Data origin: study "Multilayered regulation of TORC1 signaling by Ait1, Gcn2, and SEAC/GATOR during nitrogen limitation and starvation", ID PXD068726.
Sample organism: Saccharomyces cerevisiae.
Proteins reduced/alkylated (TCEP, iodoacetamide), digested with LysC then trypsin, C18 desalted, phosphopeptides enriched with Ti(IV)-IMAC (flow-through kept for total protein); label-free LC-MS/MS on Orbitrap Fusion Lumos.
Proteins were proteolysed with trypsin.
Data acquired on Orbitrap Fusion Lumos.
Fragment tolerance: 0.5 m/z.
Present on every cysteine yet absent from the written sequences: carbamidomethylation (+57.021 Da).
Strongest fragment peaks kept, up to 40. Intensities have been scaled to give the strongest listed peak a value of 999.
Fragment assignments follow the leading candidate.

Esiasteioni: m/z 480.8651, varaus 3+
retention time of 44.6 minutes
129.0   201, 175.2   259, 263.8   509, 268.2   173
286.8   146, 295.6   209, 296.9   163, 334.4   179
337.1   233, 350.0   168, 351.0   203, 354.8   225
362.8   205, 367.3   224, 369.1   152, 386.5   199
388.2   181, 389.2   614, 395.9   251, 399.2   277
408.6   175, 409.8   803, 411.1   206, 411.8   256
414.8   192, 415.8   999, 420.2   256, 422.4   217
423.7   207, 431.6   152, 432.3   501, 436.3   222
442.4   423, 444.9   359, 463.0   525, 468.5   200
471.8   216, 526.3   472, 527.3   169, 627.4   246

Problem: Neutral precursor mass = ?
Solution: Subtract 1.00728 from the m/z and multiply the result by 3: 1439.573 Da.

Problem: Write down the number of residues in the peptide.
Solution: 11 residues long.

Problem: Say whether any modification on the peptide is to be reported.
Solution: Yes. Modification entry: phosphorylation on S3 and phosphorylation on S5.

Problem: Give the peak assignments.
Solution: {"175.2": "y1", "389.2": "y3", "526.3": "y4", "263.8": "y4^2", "627.4": "y5", "362.8": "y6^2", "268.2": "b2-H2O", "527.3": "y4 13C"}

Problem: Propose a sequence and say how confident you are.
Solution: ERS[+79.9663]PS[+79.9663]PTHVDR
Conf.: very strong, 98%

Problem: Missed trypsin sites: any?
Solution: Number missed: 1, directly after R2.

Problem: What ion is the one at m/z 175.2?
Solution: Identity of m/z 175.2: y1 - the last residue (R), charge 1+.